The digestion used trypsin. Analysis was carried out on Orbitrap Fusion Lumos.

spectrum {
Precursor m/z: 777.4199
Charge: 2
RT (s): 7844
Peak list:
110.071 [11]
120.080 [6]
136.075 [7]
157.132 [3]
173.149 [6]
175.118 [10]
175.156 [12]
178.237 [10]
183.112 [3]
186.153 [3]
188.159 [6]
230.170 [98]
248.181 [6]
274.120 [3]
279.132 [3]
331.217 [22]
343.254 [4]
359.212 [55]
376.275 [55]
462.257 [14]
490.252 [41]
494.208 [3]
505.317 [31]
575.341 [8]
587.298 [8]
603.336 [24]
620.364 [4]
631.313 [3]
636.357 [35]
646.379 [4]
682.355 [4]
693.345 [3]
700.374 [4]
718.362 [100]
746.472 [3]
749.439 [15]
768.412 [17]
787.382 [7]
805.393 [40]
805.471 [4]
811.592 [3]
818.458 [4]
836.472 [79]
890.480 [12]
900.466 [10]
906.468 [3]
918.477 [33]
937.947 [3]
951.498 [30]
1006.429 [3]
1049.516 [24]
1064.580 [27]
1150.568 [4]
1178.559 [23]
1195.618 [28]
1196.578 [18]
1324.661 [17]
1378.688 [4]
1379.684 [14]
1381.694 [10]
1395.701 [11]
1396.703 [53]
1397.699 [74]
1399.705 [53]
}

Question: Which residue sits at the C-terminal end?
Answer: Lysine (K).

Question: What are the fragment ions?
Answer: y1 +K(+229.16) = 376.275 | y2 +E = 505.317 | y3 +M = 636.357 | y4 +L = 749.439 | y5 +S = 836.472 | y6 +D = 951.498 | y7 +L = 1064.580 | y8 +M = 1195.618 | b1 +(+229.16)-E = 359.212 | b2 +M = 490.252 | b3 +L = 603.336 | b4 +D = 718.362 | b5 +S = 805.393 | b6 +L = 918.477 | b7 +M = 1049.516 | b8 +E = 1178.559 | y5-H2O = 818.458 | b5-H2O = 787.382 | b6-H2O = 900.466 | a1 = 331.217 | a2 = 462.257 | a3 = 575.341 | a6 = 890.480 | a8 = 1150.568 | precursor-H2O^2 = 768.412 | cleaved tag = 230.170

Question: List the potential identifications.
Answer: (+229.16)-EMLDSLMEK(+229.16), firm, 99%

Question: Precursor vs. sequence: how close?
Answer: Theoretical m/z 777.4196; mass error +0.4 ppm.

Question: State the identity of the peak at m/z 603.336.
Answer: Peak m/z 603.336 -> b3: the first 3 residues (EML), charge 1+.

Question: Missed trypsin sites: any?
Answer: It has none.